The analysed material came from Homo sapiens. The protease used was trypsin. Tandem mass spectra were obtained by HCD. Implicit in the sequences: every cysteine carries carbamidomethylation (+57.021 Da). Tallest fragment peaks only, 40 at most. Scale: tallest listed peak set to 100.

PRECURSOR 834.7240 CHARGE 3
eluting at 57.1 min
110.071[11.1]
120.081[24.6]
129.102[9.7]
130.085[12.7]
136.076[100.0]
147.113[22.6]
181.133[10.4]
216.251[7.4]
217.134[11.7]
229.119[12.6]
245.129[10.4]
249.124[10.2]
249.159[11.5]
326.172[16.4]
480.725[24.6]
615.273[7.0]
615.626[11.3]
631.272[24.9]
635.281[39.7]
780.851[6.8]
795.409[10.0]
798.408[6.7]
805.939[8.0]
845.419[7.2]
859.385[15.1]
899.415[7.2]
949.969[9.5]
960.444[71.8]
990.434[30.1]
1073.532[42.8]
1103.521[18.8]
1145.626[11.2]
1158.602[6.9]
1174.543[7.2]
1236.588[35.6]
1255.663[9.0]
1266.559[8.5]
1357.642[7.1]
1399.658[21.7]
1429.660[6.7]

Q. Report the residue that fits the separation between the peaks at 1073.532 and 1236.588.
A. The gap equals 163.056 and corresponds to tyrosine (Y), which has a residue mass of 163.063.

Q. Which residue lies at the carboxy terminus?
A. K, lysine.

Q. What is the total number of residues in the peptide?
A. The peptide has 20 residues.

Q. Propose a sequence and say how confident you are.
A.
1) RAEDYPIDLYYLMDLSYSM[Oxidation]K (0.98)

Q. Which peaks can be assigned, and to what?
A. 147.113 (y1+ +K); 631.272 (y5+); 859.385 (y7+ +DL); 990.434 (y8+ +M); 1103.521 (y9+ +L); 1266.559 (y10+ +Y); 1429.660 (y11+ +Y); 635.281 (b5+); 845.419 (b7+ +PI); 960.444 (b8+ +D); 480.725 (b8++); 1073.532 (b9+ +L); 1236.588 (b10+ +Y); 1399.658 (b11+ +Y); 129.102 (y1-H2O+); 130.085 (y1-NH3+); 229.119 (int ID); 326.172 (int PID); 136.076 (immonium Y)

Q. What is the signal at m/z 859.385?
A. The m/z 859.385 peak is y7+, meaning the last 7 residues (DLSYSMK), charge 1+.

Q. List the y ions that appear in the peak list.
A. y1, y5, y7, y8, y9, y10 and y11.